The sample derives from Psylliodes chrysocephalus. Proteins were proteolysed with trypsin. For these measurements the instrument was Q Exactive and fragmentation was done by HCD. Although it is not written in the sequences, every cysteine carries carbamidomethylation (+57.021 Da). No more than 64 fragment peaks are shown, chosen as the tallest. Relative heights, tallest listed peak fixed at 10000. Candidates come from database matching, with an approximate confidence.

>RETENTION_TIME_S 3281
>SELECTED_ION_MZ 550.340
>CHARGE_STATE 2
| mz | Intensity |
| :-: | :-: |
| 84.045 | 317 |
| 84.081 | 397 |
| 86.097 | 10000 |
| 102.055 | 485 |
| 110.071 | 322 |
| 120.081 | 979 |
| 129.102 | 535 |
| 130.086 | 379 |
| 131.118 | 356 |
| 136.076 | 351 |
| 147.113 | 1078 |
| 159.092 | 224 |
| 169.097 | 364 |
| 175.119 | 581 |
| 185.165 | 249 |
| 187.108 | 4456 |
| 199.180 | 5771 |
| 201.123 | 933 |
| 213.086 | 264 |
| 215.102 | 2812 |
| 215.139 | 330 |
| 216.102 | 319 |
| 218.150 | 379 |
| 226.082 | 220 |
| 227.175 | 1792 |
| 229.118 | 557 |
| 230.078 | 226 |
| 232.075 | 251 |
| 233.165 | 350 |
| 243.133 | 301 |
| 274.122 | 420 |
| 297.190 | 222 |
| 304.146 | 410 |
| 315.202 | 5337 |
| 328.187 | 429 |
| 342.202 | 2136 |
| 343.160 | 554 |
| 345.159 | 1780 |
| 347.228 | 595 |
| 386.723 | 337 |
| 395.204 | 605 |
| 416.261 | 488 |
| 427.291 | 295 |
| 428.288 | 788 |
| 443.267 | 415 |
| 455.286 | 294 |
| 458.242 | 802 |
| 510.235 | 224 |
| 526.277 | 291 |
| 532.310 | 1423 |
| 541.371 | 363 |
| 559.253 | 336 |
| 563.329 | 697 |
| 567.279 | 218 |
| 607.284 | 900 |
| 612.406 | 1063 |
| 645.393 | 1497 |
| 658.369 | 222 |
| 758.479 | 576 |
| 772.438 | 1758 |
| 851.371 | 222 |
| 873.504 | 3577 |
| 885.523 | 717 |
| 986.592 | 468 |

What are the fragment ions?
y1 +K at 147.113 | y3 +SL at 347.228 | y5 +GQ at 532.310 | y6 +L at 645.393 | y7 +I at 758.479 | y8 +D at 873.504 | y9 +I at 986.592 | b2 +II at 227.175 | b3 +D at 342.202 | b4 +I at 455.286 | y1-H2O at 129.102 | y1-NH3 at 130.086 | a2 at 199.180 | a4 at 427.291 | internal SL at 201.123 | internal ID at 229.118 | Q-NH3 immonium at 84.045 | K-NH3 immonium at 84.081 | L/I immonium at 86.097

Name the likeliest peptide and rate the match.
IIDILGQSLK [99%]

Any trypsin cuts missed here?
There are none.

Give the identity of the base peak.
That's L/I immonium at m/z 86.097, in other words the immonium ion of leucine or isoleucine.

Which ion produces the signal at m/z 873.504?
The ion y8 gives the peak at m/z 873.504; it corresponds to the last 8 residues (DILGQSLK), charge 1+.

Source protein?
SET domain-containing protein (PSYICH_LOCUS5803, A0A9P0CRW8), residues 455 to 464.